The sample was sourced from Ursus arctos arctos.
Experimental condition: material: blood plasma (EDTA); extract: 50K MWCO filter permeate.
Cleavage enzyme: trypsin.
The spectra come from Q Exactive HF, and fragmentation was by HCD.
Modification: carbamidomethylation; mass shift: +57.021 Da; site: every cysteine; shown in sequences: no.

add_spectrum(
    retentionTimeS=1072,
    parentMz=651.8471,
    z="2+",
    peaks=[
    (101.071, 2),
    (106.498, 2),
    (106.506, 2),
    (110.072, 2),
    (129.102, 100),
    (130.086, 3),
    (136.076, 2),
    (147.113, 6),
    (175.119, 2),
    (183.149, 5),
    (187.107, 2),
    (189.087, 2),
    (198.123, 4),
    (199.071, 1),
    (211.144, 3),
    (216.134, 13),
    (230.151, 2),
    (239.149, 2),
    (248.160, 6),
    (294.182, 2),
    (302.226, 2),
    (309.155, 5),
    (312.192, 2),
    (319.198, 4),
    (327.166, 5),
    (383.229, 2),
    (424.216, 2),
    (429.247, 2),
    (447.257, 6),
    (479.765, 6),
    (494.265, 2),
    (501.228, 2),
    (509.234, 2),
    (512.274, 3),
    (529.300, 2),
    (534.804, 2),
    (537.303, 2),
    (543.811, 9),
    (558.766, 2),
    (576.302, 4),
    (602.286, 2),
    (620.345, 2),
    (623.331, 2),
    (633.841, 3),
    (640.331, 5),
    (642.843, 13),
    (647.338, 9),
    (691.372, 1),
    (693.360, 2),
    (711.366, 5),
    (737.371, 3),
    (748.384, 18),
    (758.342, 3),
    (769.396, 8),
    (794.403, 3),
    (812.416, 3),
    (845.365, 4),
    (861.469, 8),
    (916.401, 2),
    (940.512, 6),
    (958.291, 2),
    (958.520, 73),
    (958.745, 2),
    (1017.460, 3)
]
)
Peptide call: ESKPLTAEQATK
Certainty: 99%
Other candidates: nothing close
PTMs: none; Monoisotopic mass: 1301.6827 Da; Mass error: -2.3 ppm; Explained intensity: 81%; Bond coverage: 10 of 11
Fragment assignments: y1 (147.113), y2 (248.160), y3 (319.198), y4 (447.257), y5 (576.302), y6 (647.338), y7 (748.384), y8 (861.469), y9 (958.520), y9^2 (479.765), y10^2 (543.811), y1-H2O (129.102), y1-NH3 (130.086), y2-H2O (230.151), y4-H2O (429.247), y9-H2O (940.512), y10-H2O^2 (534.804), b2-H2O (199.071), b3-H2O (327.166), b4-H2O (424.216), b5-H2O (537.303), a2 (189.087), precursor-H2O^2 (642.843), int PL-CO (183.149), int SK-H2O (198.123), int PL (211.144), int SK (216.134), int PLT-H2O (294.182), int PLT (312.192), int PLTA (383.229), int PLTAE (512.274), int PLTAEQ (640.331), imm(Q) (101.071)
Apparently also in the isolation window: VSVTASGHTCQR, 2+, precursor 651.81. Ions: y1 (175.119), b2 (187.107), y6 (758.342), y7 (845.365), y8 (916.401), y9 (1017.460)